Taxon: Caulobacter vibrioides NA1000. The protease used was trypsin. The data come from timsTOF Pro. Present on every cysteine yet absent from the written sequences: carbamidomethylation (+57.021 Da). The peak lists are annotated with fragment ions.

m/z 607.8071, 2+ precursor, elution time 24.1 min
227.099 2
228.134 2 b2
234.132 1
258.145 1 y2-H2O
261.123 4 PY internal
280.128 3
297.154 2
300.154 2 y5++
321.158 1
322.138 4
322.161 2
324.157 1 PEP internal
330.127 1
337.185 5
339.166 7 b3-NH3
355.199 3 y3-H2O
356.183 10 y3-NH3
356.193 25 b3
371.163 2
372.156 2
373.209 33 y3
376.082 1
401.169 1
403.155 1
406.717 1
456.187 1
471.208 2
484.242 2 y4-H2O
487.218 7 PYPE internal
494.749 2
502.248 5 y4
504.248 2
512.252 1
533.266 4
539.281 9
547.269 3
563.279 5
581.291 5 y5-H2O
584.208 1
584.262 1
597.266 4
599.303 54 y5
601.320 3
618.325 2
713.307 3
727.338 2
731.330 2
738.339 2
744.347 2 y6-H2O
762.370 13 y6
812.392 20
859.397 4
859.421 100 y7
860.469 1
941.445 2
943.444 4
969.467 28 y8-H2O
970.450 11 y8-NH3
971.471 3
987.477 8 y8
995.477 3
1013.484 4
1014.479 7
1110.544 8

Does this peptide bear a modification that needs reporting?
No, none.

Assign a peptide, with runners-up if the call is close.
{"NLQPYPEPEK": 0.99}